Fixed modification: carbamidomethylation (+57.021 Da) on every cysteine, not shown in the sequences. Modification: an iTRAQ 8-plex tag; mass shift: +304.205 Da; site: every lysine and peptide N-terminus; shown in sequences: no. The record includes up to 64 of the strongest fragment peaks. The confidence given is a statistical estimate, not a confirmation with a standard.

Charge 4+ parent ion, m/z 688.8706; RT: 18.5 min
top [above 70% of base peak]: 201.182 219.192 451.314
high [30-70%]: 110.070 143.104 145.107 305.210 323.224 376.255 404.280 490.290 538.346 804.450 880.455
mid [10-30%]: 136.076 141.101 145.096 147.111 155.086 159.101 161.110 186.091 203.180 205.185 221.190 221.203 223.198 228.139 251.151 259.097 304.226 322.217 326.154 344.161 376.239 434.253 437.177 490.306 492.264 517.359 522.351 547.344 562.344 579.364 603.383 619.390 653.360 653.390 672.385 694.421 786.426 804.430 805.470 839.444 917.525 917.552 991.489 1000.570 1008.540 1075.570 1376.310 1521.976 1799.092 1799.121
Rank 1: ANISNLTGVQGATNVQGEDQK
Confidence: 90%
Mods: only the fixed ones; Molecular formula: C101[13C]14H194N34[15N]2O41; Theoretical neutral mass: 2751.4613 Da; Precursor error: -2.9 ppm; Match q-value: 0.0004
What each peak is: 376.255 b(1), 451.314 y(1), 490.290 b(2), 562.344 y(2)-NH3, 603.383 b(3), 786.426 b(5)-H2O, 804.450 b(5), 839.444 y(13)++, 880.455 y(5), 917.525 b(6), 991.489 y(6)-NH3, 1000.570 b(7)-H2O, 1008.540 y(6), 1075.570 y(18)++

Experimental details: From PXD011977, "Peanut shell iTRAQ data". The sample under study is from Arachis hypogaea. The protease used was trypsin. Tandem mass spectra were obtained on TripleTOF 5600.